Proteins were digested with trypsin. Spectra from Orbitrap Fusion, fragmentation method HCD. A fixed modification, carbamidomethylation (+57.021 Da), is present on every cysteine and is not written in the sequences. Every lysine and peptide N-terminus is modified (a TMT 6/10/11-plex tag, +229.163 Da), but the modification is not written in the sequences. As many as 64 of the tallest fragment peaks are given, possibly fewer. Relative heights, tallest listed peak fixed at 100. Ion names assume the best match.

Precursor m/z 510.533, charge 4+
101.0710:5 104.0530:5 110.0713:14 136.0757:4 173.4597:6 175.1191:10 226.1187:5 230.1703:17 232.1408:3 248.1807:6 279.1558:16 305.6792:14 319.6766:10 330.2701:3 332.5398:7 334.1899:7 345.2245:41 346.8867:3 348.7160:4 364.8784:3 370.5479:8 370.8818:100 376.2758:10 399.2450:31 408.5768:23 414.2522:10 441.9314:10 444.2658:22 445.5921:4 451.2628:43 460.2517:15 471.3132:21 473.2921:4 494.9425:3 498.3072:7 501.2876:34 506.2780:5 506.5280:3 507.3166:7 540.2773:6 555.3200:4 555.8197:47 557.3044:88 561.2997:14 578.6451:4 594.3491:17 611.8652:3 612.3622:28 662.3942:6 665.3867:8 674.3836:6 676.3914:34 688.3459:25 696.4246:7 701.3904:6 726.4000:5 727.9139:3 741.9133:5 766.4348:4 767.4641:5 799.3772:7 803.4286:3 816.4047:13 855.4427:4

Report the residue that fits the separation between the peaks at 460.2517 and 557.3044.
Delta = 97.0527; match: proline (P) (residue mass 97.0528).

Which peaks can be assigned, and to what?
y1 = 175.1191, y3 = 345.2245, y4 = 460.2517, y5 = 557.3044, y5++ = 279.1558, y6 = 688.3459, y7 = 816.4047, y10++ = 701.3904, b2 = 444.2658, b3 = 501.2876, b4++ = 319.6766, b5++ = 498.3072, b5+++ = 332.5398, b6++ = 555.8197, b6+++ = 370.8818, b7++ = 612.3622, b7+++ = 408.5768, b8++ = 676.3914, b8+++ = 451.2628, b9++ = 741.9133, b9+++ = 494.9425, y5-NH3 = 540.2773, y7-NH3 = 799.3772, a3 = 473.2921, parent-NH3++++ = 506.2780, Imm-Q = 101.0710, Imm-M = 104.0530, Imm-H = 110.0713, intact tag = 230.1703, parent-NH3++++ 13C = 506.5280

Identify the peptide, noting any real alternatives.
VDGHKDIQMPDGIR (99%)

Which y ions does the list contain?
y1, y3, y4, y5, y6, y7 and y10.

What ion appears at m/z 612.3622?
The peak at m/z 612.3622 is b7++: the first 7 residues (VDGHKDI), charge 2+.

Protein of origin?
Cytoplasmic dynein 1 heavy chain 1 (DYNC1H1, Q14204), residues 4288 to 4301.